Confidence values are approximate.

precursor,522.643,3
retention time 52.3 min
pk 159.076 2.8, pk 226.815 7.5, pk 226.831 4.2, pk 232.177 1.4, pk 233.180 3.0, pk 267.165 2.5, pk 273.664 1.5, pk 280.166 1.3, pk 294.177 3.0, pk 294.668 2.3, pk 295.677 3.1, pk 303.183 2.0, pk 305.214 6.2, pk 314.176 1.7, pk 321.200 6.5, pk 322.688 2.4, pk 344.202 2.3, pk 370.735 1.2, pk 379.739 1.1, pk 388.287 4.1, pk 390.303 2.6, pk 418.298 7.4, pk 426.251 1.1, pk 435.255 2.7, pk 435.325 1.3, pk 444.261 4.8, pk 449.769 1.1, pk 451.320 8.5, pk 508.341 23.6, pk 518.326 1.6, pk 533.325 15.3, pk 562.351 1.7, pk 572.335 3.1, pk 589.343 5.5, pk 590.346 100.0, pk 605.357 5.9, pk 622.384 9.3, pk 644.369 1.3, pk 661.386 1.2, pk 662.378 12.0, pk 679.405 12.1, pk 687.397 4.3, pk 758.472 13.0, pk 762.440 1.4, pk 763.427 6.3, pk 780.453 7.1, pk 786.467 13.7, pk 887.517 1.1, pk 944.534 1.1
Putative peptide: [TMTpro]-LDGPVTGNGK[TMTpro] (very high)
Modified residues: a TMTpro tag on the N-terminus and a TMTpro tag on K10
Backbone bonds with an ion: 9 of 9
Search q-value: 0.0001
Assignments:
pk 159.076 2.8 [int TG], pk 226.815 7.5 [?], pk 226.831 4.2 [?], pk 232.177 1.4 [?], pk 233.180 3.0 [?], pk 267.165 2.5 [?], pk 273.664 1.5 [?], pk 280.166 1.3 [?], pk 294.177 3.0 [?], pk 294.668 2.3 [?], pk 295.677 3.1 [?], pk 303.183 2.0 [y3-17^2], pk 305.214 6.2 [tag ion], pk 314.176 1.7 [?], pk 321.200 6.5 [?], pk 322.688 2.4 [?], pk 344.202 2.3 [?], pk 370.735 1.2 [?], pk 379.739 1.1 [?], pk 388.287 4.1 [?], pk 390.303 2.6 [a1], pk 418.298 7.4 [b1], pk 426.251 1.1 [?], pk 435.255 2.7 [?], pk 435.325 1.3 [?], pk 444.261 4.8 [?], pk 449.769 1.1 [?], pk 451.320 8.5 [y1], pk 508.341 23.6 [y2], pk 518.326 1.6 [?], pk 533.325 15.3 [b2], pk 562.351 1.7 [a3], pk 572.335 3.1 [b3-18], pk 589.343 5.5 [?], pk 590.346 100.0 [b3], pk 605.357 5.9 [y3-17], pk 622.384 9.3 [y3], pk 644.369 1.3 [?], pk 661.386 1.2 [?], pk 662.378 12.0 [y4-17], pk 679.405 12.1 [y4], pk 687.397 4.3 [b4], pk 758.472 13.0 [a5], pk 762.440 1.4 [y5-18], pk 763.427 6.3 [y5-17], pk 780.453 7.1 [y5], pk 786.467 13.7 [b5], pk 887.517 1.1 [b6], pk 944.534 1.1 [b7]

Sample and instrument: Enzyme used for proteolysis: trypsin. Data were collected on Orbitrap Fusion Lumos.